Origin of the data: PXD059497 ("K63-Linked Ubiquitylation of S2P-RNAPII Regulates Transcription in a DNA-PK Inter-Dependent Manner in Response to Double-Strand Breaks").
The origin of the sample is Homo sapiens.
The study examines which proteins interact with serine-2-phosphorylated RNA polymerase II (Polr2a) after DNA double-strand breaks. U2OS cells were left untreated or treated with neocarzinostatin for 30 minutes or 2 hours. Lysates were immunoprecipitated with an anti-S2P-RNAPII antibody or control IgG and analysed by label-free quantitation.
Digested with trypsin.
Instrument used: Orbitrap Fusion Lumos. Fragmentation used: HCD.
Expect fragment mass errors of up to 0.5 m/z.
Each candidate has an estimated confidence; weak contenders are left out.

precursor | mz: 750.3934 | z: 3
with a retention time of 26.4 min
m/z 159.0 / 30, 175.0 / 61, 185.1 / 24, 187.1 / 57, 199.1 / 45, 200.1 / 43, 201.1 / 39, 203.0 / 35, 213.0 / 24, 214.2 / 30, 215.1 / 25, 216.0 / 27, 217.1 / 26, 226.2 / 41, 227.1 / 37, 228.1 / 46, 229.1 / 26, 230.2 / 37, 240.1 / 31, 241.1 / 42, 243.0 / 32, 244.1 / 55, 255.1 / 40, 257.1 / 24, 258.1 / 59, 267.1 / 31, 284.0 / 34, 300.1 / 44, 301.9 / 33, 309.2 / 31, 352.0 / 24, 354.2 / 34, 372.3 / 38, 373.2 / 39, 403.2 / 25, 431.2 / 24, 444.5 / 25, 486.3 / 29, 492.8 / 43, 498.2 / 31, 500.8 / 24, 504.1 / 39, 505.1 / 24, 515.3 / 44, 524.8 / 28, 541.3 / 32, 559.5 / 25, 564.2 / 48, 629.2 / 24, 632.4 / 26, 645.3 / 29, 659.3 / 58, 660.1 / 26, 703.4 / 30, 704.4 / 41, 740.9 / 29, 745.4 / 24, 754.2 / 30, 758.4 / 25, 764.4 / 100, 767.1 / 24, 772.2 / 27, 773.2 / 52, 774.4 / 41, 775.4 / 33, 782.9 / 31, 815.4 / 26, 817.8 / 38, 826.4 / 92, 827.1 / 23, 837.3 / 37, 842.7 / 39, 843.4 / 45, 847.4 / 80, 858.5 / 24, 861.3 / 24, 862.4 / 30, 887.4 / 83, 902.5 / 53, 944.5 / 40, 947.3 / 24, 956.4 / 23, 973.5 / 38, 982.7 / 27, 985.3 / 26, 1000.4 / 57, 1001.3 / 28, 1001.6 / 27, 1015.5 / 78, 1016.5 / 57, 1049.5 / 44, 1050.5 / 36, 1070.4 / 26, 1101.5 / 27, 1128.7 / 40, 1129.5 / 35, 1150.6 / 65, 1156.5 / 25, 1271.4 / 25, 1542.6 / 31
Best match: DADASKAVEIVTSTSAAKTGQAK (secure)
PTMs: none
Chemical formula: C93H161N27O37
Calculated monoisotopic mass: 2248.1547 Da
Taxon: Homo sapiens
Neutral mass: 2248.158 Da
Residues whose order the peaks leave open: D1-A2, D3-A4, S5-A7, S13-T14, S15-A16, G20-K23
Labelled peaks:
- 159.0: a2+
- 187.1: b2+
- 284.0: b3-H2O+
- 373.2: b4+
- 403.2: y4+
- 431.2: y9++
- 498.2: y15+++
- 500.8: b10++
- 504.1: y5+
- 632.4: y6+
- 659.3: b7+
- 660.1: b7+ iso1
- 703.4: y7+
- 758.4: b8+
- 887.4: b9+
- 1000.4: b10+
- 1001.3: b10+ iso1
- 1049.5: y11+
- 1050.5: y11+ iso1
- 1150.6: y12+